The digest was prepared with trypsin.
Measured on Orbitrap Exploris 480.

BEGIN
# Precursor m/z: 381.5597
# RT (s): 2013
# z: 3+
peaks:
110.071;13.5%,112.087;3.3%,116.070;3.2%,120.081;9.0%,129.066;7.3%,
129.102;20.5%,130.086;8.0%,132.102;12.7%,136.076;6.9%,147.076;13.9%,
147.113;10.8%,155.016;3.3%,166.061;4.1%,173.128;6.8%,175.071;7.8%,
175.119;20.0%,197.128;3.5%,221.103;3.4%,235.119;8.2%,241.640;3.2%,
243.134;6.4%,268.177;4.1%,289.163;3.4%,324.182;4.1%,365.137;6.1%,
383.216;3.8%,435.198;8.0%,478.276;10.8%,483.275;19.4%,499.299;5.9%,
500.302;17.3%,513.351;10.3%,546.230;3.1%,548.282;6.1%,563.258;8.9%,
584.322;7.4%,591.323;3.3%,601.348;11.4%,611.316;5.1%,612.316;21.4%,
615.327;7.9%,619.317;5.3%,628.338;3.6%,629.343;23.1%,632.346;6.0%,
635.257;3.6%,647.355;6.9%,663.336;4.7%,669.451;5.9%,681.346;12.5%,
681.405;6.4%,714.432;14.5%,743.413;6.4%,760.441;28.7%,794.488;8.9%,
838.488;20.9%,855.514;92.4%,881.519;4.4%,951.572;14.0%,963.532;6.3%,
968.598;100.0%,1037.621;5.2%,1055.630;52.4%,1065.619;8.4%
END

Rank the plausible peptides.
SSLGERPLKR
Estimated probability: 99%

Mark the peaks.
imm(R-NH3)	112.087
a2	147.076
b2	175.071
y1	175.119
y4	513.351
y5	669.451
y7-NH3	838.488
y7	855.514
y8-NH3	951.572
y8	968.598
y9-H2O	1037.621
y9	1055.630

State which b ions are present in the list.
b2.

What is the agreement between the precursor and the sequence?
The deviation from the calculated m/z of 381.5595 is +0.5 ppm.

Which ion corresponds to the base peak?
The ion at m/z 968.598 is y8, corresponding to the last 8 residues (LGERPLKR), charge 1+.